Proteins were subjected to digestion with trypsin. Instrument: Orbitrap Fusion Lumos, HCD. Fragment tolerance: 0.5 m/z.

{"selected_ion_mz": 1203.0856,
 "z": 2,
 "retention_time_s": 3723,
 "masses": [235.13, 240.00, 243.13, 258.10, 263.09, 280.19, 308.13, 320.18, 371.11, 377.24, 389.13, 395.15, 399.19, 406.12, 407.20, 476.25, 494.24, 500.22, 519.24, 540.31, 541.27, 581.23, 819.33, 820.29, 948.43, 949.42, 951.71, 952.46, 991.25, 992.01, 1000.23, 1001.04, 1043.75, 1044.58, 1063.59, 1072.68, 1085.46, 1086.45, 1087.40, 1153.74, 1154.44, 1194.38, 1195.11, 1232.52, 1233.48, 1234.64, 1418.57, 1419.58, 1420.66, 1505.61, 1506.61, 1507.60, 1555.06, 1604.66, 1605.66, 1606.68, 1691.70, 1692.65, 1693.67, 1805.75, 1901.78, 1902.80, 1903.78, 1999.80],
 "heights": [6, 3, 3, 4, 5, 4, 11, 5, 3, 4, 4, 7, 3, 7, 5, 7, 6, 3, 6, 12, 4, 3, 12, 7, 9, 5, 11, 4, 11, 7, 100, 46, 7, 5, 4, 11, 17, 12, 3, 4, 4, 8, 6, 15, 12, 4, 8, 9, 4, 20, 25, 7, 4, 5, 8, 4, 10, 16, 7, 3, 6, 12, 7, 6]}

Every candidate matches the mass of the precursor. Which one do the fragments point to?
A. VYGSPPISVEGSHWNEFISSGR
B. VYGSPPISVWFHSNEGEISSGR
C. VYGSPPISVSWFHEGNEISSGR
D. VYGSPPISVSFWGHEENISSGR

C, that is, VYGSPPISVSWFHEGNEISSGR.

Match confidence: 0.99
Labelled peaks:
  406.12 y4
  519.24 y5
  819.33 y8
  948.43 y9
  1085.46 y10
  1232.52 y11
  1418.57 y12
  1505.61 y13
  1604.66 y14
  1691.70 y15
  1901.78 y17
  951.71 y17^2
  1000.23 y18^2
  263.09 b2
  320.18 b3
  1999.80 b18
  235.13 a2
  476.25 a5
  820.29 y8 13C
  949.42 y9 13C
  1086.45 y10 13C
  1233.48 y11 13C